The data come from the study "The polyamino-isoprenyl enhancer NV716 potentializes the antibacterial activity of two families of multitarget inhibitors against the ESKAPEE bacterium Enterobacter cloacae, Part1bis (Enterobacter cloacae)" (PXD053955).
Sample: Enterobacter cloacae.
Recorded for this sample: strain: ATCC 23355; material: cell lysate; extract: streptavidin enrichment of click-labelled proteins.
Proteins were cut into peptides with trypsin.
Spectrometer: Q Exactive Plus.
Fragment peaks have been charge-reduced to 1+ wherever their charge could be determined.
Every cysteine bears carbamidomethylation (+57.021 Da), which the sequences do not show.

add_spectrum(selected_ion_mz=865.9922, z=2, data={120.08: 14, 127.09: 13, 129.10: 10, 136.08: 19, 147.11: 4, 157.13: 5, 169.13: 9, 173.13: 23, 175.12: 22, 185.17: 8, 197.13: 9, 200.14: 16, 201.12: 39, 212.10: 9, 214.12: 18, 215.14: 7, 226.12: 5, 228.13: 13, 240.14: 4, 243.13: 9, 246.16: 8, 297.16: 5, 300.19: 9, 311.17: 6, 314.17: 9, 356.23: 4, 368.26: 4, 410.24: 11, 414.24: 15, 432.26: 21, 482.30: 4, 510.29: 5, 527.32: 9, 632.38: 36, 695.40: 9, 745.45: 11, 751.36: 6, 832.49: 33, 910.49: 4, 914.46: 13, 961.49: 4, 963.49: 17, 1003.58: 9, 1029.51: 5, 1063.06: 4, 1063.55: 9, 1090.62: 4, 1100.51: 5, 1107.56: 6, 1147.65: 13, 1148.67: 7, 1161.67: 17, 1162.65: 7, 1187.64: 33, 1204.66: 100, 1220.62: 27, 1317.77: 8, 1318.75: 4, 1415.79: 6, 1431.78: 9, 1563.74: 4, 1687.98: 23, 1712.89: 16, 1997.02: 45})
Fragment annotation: 175.12 is y1, 246.16 is y2, 432.26 is y4, 632.38 is y6, 745.45 is y7, 832.49 is y8, 1003.58 is y9, 1090.62 is y10, 1147.65 is y11, 1204.66 is y12, 1317.77 is y13, 1431.78 is y14, 201.12 is b2, 300.19 is b3, 414.24 is b4, 527.32 is b5, 1187.64 is y12-17, 510.29 is b5-17, 173.13 is a2, 200.14 is internal NL-28, 214.12 is internal VN, 228.13 is internal NL
Candidate sequences:
- SLVNLGGSK(+43.01)SISISVAR: 90%
Mods: carbamylation on K9
Bond coverage: 13 of 16
Protein's organism: Homo sapiens
Observed mass: 1729.970 Da
Order not shown by the fragments: S1-L2, S12-I13, S14-V15